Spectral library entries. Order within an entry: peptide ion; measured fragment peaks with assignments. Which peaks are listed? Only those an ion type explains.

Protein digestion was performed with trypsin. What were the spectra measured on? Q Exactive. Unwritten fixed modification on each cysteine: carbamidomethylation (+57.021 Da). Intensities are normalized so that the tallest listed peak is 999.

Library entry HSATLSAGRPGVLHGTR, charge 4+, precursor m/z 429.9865
(158.093,161) = y1-NH3
(175.119,880) = y1
(197.104,165) = a2
(225.099,483) = b2
(235.628,476) = y4 2+
(254.150,110) = int(PGV)
(333.189,999) = y3
(470.249,682) = y4
(518.273,115) = b11 2+
(525.303,155) = y10 2+
(560.823,333) = y11 2+
(567.808,179) = b12 2+
(836.481,321) = y8
Chance of being right: 99%